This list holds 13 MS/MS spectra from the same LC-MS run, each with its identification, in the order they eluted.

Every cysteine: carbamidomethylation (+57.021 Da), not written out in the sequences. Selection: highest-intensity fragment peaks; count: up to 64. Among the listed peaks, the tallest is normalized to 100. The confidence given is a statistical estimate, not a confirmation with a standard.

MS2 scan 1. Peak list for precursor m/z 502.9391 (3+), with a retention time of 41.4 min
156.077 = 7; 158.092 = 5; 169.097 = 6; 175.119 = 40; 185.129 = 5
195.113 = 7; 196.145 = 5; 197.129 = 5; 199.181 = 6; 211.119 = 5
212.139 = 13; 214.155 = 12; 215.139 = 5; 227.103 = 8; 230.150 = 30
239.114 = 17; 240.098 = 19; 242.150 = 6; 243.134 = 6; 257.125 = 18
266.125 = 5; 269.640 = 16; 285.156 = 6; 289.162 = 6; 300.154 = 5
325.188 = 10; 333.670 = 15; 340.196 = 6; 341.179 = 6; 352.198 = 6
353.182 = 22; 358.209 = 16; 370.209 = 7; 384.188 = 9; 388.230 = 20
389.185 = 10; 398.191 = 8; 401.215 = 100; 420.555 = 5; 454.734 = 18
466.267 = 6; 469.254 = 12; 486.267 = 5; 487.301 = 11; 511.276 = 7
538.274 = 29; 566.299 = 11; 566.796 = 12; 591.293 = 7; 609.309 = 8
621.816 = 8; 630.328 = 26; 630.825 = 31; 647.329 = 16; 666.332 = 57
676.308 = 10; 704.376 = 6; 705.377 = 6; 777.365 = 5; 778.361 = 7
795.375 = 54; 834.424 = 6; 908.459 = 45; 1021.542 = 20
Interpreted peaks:
mz,ion
401.215,y3
666.332,y6
795.375,y7
908.459,y8
175.119,y1
630.825,y11-NH3 2+
230.150,b2
538.274,y4
630.328,y11-H2O 2+
1021.542,y9
257.125,int. QQ
454.734,y8 2+
358.209,b3
269.640,y4 2+
333.670,y6 2+
212.139,b2-H2O
469.254,y12 3+
214.155,int. QI-CO
566.796,y10-NH3 2+
566.299,y10-H2O 2+
389.185,y7-H2O 2+
384.188,y3-NH3
609.309,y5
398.191,y7 2+
227.103,int. PE
511.276,y9 2+
370.209,int. QQI
340.196,b3-H2O
242.150,int. QI
341.179,b3-NH3
243.134,int. LE
777.365,y7-H2O
158.092,y1-NH3
486.267,b4
266.125,int. GAH
300.154,int. LEG
215.139,int. LE-CO
Sequence: TKQQILEGAHPER
Confidence: 99%

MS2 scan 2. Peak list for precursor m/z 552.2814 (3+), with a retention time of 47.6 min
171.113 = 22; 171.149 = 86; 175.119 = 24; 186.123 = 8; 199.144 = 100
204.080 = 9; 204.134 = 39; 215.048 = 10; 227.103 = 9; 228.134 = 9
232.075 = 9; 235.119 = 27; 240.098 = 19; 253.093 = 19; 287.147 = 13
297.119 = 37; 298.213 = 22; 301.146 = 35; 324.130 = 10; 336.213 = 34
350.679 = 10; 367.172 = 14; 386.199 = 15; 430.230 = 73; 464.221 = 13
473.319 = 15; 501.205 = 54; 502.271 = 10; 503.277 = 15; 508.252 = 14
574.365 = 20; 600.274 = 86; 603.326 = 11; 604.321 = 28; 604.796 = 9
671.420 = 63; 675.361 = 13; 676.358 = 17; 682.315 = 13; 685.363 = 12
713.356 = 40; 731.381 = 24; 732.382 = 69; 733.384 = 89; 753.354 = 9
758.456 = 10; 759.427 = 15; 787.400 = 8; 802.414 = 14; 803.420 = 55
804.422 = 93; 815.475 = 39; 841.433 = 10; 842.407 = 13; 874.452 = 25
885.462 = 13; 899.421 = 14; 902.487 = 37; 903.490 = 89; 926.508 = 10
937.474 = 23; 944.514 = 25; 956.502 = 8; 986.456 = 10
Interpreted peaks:
mz,ion
430.230,y4
204.134,y2
902.487,b9
297.119,b3-NH3
301.146,b6-H2O 2+
937.474,y9
240.098,b2-NH3
386.199,b8-H2O 2+
367.172,b4-H2O
885.462,b9-NH3
682.315,y6
464.221,b5-H2O
350.679,b7-H2O 2+
324.130,int. AHD
604.796,b12-NH3 2+
753.354,y7
186.123,y2-H2O
956.502,b10-NH3
Sequence: QQGAPHVALAHDPEGK
Confidence: 90%
Apparently also in the isolation window: DRGGDVIEGSPTAVKR/3 at m/z 552.96, with y1 175.119, y4 473.319, b5 501.205, y5 574.365, b6 600.274, y6 671.420, b7 713.356, y7 758.456, y8 815.475, b9 899.421, y9 944.514, b10 986.456

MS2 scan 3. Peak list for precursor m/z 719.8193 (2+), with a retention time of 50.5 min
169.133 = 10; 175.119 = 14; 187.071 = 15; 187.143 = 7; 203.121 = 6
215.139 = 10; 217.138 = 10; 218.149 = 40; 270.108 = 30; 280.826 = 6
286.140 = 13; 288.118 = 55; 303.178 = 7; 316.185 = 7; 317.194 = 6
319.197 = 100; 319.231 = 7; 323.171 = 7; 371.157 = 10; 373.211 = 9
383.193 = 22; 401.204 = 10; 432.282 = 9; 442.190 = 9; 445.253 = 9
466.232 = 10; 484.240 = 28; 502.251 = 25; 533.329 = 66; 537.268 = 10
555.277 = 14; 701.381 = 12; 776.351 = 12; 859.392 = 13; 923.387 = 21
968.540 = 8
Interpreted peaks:
mz,ion
923.387,y8
187.071,b2
175.119,y1
859.392,y8-CH4SO
286.140,b3
776.351,y7
445.253,y4
317.194,y3
Sequence: EGVMVM(+15.99)SEDQAAR
Confidence: 90%

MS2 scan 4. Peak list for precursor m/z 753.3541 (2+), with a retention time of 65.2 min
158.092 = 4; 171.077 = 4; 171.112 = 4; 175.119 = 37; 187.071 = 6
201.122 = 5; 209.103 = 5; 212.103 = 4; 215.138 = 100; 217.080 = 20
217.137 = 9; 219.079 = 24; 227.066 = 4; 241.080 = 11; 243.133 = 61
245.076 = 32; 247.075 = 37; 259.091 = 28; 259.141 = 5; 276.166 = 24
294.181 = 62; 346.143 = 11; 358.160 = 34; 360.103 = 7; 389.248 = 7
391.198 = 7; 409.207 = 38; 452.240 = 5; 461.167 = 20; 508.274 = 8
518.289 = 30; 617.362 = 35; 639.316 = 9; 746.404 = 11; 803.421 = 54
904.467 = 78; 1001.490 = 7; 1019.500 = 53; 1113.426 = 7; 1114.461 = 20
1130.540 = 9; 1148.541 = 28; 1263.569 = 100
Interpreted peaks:
mz,ion
1263.569,y11
215.138,a2
904.467,y8
243.133,b2
803.421,y7
1019.500,y9
175.119,y1
617.362,y5
358.160,b3
245.076,int. ED
518.289,y4
1148.541,y10
276.166,y2
217.080,int. DT
746.404,y6
1130.540,y10-H2O
389.248,y3
360.103,int. DED
1001.490,y9-H2O
187.071,int. GE
259.141,y2-NH3
227.066,int. ED-H2O
158.092,y1-NH3
Sequence: LEDEDTGEVELTR
Confidence: 99%

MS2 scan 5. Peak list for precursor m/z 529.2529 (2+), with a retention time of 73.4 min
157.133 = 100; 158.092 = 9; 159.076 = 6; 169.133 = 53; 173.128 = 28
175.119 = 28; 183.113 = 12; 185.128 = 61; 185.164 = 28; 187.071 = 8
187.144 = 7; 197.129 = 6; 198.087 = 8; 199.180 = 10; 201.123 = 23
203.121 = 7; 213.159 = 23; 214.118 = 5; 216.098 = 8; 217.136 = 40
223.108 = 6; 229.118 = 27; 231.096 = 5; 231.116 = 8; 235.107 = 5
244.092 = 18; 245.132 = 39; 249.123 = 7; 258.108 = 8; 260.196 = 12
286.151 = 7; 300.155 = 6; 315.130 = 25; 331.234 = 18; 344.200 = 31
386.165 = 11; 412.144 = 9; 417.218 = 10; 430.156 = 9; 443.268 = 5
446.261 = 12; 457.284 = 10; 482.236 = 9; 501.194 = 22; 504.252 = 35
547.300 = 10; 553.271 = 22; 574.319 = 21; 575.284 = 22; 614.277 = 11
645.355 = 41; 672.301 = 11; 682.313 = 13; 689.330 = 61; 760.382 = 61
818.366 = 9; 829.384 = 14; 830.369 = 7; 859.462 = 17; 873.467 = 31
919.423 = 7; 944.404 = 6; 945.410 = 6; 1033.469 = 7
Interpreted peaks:
mz,ion
175.119,y1
229.118,b2
201.123,a2
553.271,y5
829.384,y7
682.313,y6
158.092,y1-NH3
482.236,y4
945.410,y8 13C
944.404,y8
Sequence: LDFEASYGR
Confidence: 90%
Apparently also in the isolation window: ALIDAGADAIK/2 at m/z 529.30, with b2 185.128, y2 260.196, y3 331.234, y4 446.261, y6 574.319, y7 645.355, y8 760.382, y9 873.467

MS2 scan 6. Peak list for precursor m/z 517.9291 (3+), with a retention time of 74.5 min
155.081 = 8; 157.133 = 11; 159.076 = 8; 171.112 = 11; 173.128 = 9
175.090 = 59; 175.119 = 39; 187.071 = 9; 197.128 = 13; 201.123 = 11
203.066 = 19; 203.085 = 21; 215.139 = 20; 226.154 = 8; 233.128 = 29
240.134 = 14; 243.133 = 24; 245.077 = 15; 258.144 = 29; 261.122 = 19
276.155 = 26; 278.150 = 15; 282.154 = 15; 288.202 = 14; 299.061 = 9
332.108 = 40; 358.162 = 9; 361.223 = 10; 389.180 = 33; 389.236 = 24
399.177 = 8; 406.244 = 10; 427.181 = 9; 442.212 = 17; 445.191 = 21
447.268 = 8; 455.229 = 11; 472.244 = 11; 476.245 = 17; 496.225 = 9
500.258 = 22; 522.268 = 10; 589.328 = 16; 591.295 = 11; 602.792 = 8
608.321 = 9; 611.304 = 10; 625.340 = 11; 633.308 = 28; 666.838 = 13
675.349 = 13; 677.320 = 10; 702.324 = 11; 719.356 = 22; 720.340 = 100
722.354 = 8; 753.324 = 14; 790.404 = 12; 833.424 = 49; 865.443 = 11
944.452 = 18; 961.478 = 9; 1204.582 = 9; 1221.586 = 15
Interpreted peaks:
mz,ion
720.340,y6
175.090,a2
833.424,y7
332.108,int. SDE
389.180,int. PYQ
233.128,int. PY-CO
258.144,y2-H2O
633.308,y5
276.155,y2
389.236,y3
243.133,int. EL
719.356,b6
445.191,int. LSDE
203.085,b2
215.139,int. EL-CO
203.066,int. SD
261.122,int. PY
944.452,y8-NH3
245.077,int. DE
675.349,y11 2+
666.838,y11-NH3 2+
591.295,b5
472.244,y8-H2O 2+
702.324,b6-NH3
201.123,int. LS
611.304,y10 2+
358.162,int. DEL
173.128,int. LS-CO
1204.582,y10-NH3
961.478,y8
602.792,y10-NH3 2+
226.154,int. KP
Sequence: AMKPYQLSDELEK
Confidence: 99%

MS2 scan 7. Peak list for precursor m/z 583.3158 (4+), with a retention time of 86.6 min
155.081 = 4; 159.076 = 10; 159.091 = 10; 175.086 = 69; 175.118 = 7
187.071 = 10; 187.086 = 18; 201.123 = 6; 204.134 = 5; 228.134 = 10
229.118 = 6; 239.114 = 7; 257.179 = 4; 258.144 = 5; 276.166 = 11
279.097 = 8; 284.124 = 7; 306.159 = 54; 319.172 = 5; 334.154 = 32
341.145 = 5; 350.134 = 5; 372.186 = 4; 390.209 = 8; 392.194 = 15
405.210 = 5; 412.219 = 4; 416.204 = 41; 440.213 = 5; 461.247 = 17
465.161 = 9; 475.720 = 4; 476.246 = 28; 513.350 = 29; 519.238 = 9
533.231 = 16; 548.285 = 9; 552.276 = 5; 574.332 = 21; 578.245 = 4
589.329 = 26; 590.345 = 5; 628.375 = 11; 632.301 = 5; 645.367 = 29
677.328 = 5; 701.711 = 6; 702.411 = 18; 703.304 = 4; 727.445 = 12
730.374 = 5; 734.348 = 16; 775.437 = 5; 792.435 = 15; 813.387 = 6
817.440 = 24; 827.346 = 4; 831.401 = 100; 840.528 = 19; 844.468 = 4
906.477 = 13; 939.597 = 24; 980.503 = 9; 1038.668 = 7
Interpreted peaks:
mz,ion
513.350,y4
939.597,y8
840.528,y7
727.445,y6
628.375,y5
228.134,b3
1038.668,y9
701.711,y19 3+
775.437,y14 2+
257.179,y4 2+
Sequence: GGLDTVTHGTDTHVVLVDLRPK
Confidence: 90%
Apparently also in the isolation window: SGLNFALAAGSR/2 at m/z 582.31, with y1 175.118, b3 258.144, y3 319.172, b4 372.186, y4 390.209, y5 461.247, y6 574.332, y7 645.367, y8 792.435, y9 906.477

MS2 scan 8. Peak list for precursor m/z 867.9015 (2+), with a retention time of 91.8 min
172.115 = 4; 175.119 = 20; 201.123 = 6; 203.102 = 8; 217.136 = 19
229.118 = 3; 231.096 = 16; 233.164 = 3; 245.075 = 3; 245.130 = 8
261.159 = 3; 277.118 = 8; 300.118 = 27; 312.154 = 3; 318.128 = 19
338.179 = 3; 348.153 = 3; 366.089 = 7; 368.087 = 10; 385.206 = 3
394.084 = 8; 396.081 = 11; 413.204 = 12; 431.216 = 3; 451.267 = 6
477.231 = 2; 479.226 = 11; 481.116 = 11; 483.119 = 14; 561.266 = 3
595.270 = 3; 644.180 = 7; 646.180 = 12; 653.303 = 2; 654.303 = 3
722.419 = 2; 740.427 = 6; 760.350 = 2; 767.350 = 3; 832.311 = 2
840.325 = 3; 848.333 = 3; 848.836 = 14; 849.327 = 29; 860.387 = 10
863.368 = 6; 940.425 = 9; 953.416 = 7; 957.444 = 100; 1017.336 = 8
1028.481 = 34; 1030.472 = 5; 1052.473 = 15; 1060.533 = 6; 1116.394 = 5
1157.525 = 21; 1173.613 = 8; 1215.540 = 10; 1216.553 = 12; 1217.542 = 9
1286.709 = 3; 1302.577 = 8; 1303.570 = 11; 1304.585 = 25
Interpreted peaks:
mz,ion
957.444,y8
1028.481,y9
300.118,b3-H2O
1304.585,y11
1157.525,y10
175.119,y1
318.128,b3
231.096,b2
413.204,b4-H2O
479.226,y8 2+
1303.570,b12
860.387,y7
940.425,y8-NH3
203.102,a2
277.118,int. FE
201.123,int. SL
561.266,y4
233.164,int. LF-CO
348.153,int. FEA
431.216,b4
261.159,int. LF
477.231,int. ESLF
760.350,b7-H2O
Sequence: TESLFEAPPMAEQER
Confidence: 99%

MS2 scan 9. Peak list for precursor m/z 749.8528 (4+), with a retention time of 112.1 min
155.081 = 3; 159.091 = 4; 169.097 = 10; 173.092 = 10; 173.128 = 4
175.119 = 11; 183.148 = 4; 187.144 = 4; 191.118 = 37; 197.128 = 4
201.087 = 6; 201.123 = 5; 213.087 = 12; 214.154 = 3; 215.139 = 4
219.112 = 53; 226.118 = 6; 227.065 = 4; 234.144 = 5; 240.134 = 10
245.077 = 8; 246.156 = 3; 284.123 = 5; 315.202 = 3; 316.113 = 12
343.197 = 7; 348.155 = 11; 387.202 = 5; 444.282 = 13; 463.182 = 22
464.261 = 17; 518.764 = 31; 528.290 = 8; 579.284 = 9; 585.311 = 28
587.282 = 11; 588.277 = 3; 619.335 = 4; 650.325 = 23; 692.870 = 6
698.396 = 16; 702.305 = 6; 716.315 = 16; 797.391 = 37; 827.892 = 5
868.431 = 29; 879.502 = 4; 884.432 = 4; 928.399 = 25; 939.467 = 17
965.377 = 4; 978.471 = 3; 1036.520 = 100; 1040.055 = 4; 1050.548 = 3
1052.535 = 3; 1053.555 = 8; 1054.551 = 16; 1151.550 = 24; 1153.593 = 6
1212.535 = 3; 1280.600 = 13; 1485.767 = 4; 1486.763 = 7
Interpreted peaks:
mz,ion
928.399,b8
716.315,b6
444.282,y4
587.282,b5
827.892,y14 2+
234.144,y2
884.432,y15 2+
159.091,Imm-W
879.502,y8
978.471,y17 2+
1212.535,b11-NH3
Sequence: RSDLDEPDLTSLEDEDWTHANLPLSK
Confidence: 90%
Apparently also in the isolation window: FAEDPAAFADAFAR/2 at m/z 749.85, with y1 175.119, b2 219.112, y2 246.156, b3 348.155, b4 463.182, y4 464.261, y6 650.325, b7 702.305, y7 797.391, y8 868.431, y9 939.467, y10 1036.520, y11 1151.550

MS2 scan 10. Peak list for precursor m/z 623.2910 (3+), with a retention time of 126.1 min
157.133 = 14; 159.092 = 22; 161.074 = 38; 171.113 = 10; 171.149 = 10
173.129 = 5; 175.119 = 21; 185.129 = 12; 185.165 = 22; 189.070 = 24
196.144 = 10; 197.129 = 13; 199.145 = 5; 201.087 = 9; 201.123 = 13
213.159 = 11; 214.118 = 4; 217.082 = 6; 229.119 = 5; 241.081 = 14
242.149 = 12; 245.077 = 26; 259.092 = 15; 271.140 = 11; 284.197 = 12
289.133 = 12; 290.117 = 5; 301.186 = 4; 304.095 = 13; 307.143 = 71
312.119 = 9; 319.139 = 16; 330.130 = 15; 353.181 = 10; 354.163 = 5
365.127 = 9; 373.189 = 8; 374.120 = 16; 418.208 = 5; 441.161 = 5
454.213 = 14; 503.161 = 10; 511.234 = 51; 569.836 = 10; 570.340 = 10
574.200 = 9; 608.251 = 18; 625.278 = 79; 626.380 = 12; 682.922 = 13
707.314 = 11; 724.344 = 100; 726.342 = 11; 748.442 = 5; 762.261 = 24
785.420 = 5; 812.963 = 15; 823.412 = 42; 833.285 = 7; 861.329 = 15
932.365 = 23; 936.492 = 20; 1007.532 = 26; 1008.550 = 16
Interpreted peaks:
mz,ion
724.344,y6
625.278,y5
307.143,y2
511.234,y4
823.412,y7
161.074,a2
1007.532,y9
245.077,int. DE
189.070,b2
762.261,b7
932.365,b9
185.165,int. LV-CO
936.492,y8
608.251,y5-NH3
319.139,int. NGF
374.120,int. DEE
861.329,b8
259.092,int. EE
330.130,int. EEA
157.133,int. AL-CO
454.213,y3
241.081,int. EE-H2O
304.095,b3
185.129,int. AL
289.133,y2-H2O
284.197,int. VAL
242.149,int. AVA
213.159,int. LV
271.140,int. VNG
707.314,y6-NH3
503.161,int. DEEE
171.149,int. VV-CO
171.113,int. AV
365.127,int. GFC
201.087,int. EA
312.119,int. EEA-H2O
217.082,int. DE-CO
199.145,int. VV
354.163,y6-NH3 2+
418.208,int. VNGF
290.117,y2-NH3
214.118,int. VN
Sequence: GMDEEEAVALVVNGFCK
Confidence: 99%

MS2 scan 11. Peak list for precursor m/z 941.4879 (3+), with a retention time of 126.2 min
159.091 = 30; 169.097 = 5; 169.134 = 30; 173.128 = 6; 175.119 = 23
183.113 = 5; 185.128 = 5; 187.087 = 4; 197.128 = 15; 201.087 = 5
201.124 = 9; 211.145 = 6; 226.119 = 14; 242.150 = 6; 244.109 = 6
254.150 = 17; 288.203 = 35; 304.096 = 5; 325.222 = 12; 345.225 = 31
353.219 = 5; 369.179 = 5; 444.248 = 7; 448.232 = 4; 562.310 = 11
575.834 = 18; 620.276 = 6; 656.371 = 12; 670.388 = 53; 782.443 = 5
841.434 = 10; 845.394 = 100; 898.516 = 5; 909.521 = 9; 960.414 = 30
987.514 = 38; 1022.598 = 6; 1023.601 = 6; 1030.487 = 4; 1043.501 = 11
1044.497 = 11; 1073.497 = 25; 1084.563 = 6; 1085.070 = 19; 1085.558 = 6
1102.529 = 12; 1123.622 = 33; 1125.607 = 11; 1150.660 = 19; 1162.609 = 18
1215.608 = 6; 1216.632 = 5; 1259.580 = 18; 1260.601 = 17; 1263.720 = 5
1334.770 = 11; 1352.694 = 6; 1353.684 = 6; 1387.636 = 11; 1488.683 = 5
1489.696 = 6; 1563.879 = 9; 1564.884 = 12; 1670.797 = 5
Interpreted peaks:
mz,ion
845.394,y7
159.091,Imm-W
960.414,y8
1073.497,y9
175.119,y1
1150.660,b11
575.834,b11 2+
1259.580,y10
254.150,int. PGV
226.119,int. PQ
656.371,b6
1564.884,b16 13C
1334.770,b13
1387.636,y12
201.124,b2
909.521,b9
1563.879,b16
620.276,y5
1023.601,b10 13C
1489.696,y13 13C
173.128,a2
242.150,int. IQ
1022.598,b10
369.179,b4-H2O
1488.683,y13
782.443,b16 2+
185.128,int. AI
183.113,b2-H2O
1263.720,b12
448.232,y3
Sequence: LSDAIRPGVIQIATGAWLDPQGDLCR
Confidence: 99%

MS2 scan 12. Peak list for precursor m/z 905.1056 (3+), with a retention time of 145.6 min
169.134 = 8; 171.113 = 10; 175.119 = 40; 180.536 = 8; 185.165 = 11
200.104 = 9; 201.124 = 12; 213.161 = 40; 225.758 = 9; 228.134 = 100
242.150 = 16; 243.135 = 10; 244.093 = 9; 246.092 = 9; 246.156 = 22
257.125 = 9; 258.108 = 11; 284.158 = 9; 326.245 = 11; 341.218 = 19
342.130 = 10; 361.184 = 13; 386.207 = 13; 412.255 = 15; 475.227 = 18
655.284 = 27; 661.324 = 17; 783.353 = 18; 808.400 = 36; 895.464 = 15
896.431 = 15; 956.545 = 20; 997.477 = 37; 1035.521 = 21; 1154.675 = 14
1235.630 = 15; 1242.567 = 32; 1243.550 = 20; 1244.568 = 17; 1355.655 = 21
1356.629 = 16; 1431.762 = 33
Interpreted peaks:
mz,ion
228.134,b2
175.119,y1
997.477,y8
1242.567,y10
655.284,y5
1355.655,y11
341.218,b3
783.353,y6
242.150,int. LQ
896.431,y7
412.255,b4
361.184,y3
201.124,int. SL
171.113,int. LG
200.104,int. AQ
246.092,int. NM
Sequence: LNIASCSLGAAQTALNMTLQYMGER
Confidence: 90%

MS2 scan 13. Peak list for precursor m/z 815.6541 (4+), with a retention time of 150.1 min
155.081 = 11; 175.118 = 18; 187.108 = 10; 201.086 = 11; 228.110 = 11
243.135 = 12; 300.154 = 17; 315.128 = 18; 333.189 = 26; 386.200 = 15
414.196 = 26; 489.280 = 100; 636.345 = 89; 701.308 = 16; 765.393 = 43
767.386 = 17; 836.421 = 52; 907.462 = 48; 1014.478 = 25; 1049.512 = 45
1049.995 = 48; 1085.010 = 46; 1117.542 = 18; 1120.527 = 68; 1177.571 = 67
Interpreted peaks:
mz,ion
489.280,y5
636.345,y6
1120.527,b22 2+
836.421,y8
907.462,y9
1085.010,b21 2+
1049.512,b20 2+
765.393,y7
333.189,y3
414.196,b5
315.128,b4
175.118,y1
386.200,a5
201.086,int. AE
187.108,int. VS
Sequence: AGADVVLNSFTDRDEDHALAAALAAEFGVSAR
Confidence: 90%

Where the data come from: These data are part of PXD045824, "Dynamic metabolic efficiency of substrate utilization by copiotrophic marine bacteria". The study covers Alteromonas macleodii and Ruegeria pomeroyi DSS-3. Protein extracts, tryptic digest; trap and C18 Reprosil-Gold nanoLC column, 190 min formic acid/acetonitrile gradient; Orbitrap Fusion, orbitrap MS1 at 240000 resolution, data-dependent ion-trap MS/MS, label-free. The sample: strain: DSS-3; material: cells; medium: acetate. Peptides were produced with trypsin as the protease. Tandem mass spectra were obtained on Orbitrap Fusion.